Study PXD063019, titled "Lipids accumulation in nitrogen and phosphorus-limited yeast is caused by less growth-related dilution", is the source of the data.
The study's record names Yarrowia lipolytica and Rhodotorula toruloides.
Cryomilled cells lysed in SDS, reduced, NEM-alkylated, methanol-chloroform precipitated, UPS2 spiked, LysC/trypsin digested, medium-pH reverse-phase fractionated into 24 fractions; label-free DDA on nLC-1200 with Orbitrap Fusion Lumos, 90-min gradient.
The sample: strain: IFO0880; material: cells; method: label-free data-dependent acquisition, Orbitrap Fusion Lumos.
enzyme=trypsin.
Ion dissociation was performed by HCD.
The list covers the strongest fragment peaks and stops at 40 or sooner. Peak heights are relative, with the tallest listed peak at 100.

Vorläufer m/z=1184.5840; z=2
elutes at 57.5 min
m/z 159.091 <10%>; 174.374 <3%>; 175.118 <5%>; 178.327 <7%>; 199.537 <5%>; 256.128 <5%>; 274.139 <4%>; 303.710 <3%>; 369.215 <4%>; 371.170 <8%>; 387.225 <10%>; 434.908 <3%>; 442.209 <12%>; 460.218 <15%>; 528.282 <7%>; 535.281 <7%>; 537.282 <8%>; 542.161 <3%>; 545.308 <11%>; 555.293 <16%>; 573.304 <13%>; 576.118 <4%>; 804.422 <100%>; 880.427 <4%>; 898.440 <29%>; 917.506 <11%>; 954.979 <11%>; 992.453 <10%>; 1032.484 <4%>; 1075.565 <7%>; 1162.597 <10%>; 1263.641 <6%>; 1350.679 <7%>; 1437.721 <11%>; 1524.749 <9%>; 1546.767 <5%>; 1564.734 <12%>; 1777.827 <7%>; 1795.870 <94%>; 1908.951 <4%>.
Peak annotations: 175.118 = y1; 535.281 = y5; 804.422 = y8; 917.506 = y9; 1075.565 = y11; 1162.597 = y12; 1263.641 = y13; 1350.679 = y14; 1437.721 = y15; 1524.749 = y16; 1795.870 = y19; 898.440 = y19²⁺; 1908.951 = y20; 954.979 = y20²⁺; 460.218 = b4; 573.304 = b5; 1564.734 = b16; 371.170 = b3-H2O; 442.209 = b4-H2O; 555.293 = b5-H2O; 545.308 = a5; 256.128 = int. TTA-H2O; 274.139 = int. TTA; 369.215 = int. ALPS; 387.225 = int. TTAL; 159.091 = Imm-W
Best candidate: WTTALPSSSSSTSSAIPTASSSVR (almost certain)
Error: -0.8 ppm; Intensity explained: 85%; Bonds covered: 12 of 23; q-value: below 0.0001; Taxon: Rhodotorula toruloides; Observed mass: 2367.153 Da; Cleavage: one end was not made by the enzyme; Order not fixed by the main ion series: W1-A4, P6-S8, S14-A15, P17-A19, S20-V23